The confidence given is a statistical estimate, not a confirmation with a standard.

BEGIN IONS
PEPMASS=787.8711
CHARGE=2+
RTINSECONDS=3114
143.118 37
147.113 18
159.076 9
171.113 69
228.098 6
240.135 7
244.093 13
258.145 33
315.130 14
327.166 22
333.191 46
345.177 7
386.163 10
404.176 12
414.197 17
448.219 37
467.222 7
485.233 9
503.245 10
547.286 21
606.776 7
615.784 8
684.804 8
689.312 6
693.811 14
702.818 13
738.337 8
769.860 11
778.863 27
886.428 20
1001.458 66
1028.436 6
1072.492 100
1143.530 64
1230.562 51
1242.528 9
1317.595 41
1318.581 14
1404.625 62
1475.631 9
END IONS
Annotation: 147.113: y1+; 333.191: y2+; 448.219: y3+; 547.286: y4+; 886.428: y7+; 1001.458: y8+; 1072.492: y9+; 1143.530: y10+; 1230.562: y11+; 615.784: y11++; 1317.595: y12+; 1404.625: y13+; 702.818: y13++; 738.337: y14++; 171.113: b2+; 258.145: b3+; 345.177: b4+; 503.245: b6+; 689.312: b8+; 606.776: y11-H2O++; 693.811: y13-H2O++; 240.135: b3-H2O+; 327.166: b4-H2O+; 414.197: b5-H2O+; 485.233: b6-H2O+; 143.118: a2+; 778.863: parent-H2O++; 159.076: internal AS
Sequences that fit:
#1 VASSSAADN(-nh3)EIVDWK: 70%

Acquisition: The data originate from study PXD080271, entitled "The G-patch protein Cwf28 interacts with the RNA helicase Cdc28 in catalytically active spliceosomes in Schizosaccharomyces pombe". Taxonomy: Schizosaccharomyces pombe. Tandem affinity purification of Cwf28-TAP complexes; DTT reduction, iodoacetamide alkylation, overnight trypsin digestion, C18 microtip cleanup; nanoLC C18 60-min gradient on Orbitrap Elite, DDA Top15 HCD; technical duplicates; MaxQuant iBAQ. The peptides come from proteins digested with trypsin. Instrument: LTQ Orbitrap Elite (fragmentation by HCD).